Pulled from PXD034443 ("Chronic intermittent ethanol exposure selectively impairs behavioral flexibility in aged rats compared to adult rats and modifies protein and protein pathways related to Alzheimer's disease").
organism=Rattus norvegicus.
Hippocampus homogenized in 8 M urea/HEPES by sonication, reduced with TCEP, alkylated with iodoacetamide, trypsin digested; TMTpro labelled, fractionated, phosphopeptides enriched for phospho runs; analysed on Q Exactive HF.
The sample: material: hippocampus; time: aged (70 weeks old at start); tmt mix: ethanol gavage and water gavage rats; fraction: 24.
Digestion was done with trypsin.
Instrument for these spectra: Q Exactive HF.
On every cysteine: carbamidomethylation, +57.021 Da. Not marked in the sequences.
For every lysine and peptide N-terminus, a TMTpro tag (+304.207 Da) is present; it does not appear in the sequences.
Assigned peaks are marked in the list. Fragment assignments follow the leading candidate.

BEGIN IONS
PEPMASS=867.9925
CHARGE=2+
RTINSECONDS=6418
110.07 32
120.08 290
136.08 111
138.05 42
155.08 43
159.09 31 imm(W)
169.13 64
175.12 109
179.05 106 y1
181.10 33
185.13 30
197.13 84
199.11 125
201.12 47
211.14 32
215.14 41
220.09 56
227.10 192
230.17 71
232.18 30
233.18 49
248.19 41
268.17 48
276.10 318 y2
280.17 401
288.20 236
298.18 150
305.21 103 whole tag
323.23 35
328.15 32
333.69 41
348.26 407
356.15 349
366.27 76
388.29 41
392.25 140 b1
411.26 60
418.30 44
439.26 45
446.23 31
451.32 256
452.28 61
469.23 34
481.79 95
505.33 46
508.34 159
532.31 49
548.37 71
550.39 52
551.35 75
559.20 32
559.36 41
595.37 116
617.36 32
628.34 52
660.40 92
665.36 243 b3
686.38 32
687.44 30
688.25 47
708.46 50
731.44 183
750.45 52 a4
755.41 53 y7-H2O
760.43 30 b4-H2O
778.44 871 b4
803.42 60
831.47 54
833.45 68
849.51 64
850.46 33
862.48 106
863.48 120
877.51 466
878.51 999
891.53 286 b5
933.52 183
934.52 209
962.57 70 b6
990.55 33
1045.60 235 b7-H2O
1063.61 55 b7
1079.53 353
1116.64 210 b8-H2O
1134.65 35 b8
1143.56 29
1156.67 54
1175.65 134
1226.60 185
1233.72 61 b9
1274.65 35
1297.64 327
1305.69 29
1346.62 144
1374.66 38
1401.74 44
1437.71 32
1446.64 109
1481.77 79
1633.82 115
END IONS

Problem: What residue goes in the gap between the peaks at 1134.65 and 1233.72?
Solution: The spacing comes out at 99.07. That corresponds to valine (V), residue mass 99.07.

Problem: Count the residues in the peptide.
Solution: 13 residues long.

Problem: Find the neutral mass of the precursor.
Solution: The m/z less the proton mass (1.00728), all multiplied by 2, is 1733.970 Da.

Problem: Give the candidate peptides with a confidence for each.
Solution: SWSIIATAVLLPC - 99%

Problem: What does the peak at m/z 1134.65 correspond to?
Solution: m/z 1134.65 = b8; the first 8 residues (SWSIIATA), charge 1+.

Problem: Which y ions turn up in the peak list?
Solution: y1 and y2.

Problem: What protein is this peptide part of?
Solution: Vesicular inhibitory amino acid transporter (Slc32a1, O35458), residues 242 to 254.

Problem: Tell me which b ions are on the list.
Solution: b1, b3, b4, b5, b6, b7, b8 and b9.